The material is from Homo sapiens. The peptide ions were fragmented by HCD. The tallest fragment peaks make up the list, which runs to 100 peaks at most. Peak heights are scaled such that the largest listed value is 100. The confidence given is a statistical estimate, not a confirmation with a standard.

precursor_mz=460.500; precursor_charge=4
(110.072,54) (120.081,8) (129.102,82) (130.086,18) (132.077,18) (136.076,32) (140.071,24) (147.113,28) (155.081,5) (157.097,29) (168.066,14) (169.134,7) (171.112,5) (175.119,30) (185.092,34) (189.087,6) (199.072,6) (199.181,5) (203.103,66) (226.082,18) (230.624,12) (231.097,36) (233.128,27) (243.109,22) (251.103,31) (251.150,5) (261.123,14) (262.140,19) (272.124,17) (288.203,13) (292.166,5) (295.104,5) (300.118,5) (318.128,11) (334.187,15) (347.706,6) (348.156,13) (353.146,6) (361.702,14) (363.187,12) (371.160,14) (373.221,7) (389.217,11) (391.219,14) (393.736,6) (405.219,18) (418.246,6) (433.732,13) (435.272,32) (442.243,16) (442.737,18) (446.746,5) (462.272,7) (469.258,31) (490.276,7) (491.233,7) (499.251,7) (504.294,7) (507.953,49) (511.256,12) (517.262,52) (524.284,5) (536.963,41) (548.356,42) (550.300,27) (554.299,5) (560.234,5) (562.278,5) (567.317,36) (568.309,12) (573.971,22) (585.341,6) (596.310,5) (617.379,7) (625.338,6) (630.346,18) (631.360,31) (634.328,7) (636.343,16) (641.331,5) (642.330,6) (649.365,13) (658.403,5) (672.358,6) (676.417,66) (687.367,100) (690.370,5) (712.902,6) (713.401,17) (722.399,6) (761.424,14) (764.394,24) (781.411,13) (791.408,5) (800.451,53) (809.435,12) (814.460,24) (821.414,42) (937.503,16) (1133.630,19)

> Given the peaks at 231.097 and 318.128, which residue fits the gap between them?
The gap comes to 87.031. The residue that fits is serine (S), residue mass 87.032.

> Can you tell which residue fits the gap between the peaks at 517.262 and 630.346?
The match is leucine or isoleucine (L/I): gap 113.084, residue mass 113.084.

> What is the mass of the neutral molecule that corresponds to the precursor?
1837.971 Da, which is the difference m/z − 1.00728 multiplied by 4.

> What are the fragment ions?
y1 147.113; y2 262.140; y3 363.187; y4^2+ 230.624; y5 517.262; y6 630.346; y7 687.367; y8 800.451; y9 937.503; y9^2+ 469.258; y11 1133.630; y11^2+ 567.317; y12^2+ 631.360; y13^2+ 712.902; y14^2+ 761.424; y14^3+ 507.953; y15^3+ 536.963; b2 231.097; b3 318.128; b13^2+ 690.370; y1-H2O 129.102; y1-NH3 130.086; y5-H2O 499.251; b3-H2O 300.118; b5-H2O 560.234; b9-H2O^2+ 511.256; b11-H2O^2+ 596.310; a2 203.103; int(GP) 155.081; int(SP-CO) 157.097; int(LG) 171.112; int(SP) 185.092; int(PY-CO) 233.128; int(HL) 251.150; int(PY) 261.123; int(YK) 292.166; int(PVH) 334.187; int(SPY) 348.156; int(PYK) 389.217; int(PVHLG) 504.294; int(PYKPV) 585.341; int(PVHLGL) 617.379; int(PYKPVH) 722.399; H immonium 110.072; Y immonium 136.076

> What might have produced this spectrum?
TESPYKPVHLGLGPTDK (0.90)

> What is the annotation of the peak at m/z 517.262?
What appears at m/z 517.262 is y5, namely the last 5 residues (GPTDK), charge 1+.

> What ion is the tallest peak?
The ion y7 accounts for m/z 687.367: the last 7 residues (GLGPTDK), charge 1+.

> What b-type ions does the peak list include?
b2, b3 and b13.

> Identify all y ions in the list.
y1, y2, y3, y4, y5, y6, y7, y8, y9, y11, y12, y13, y14 and y15.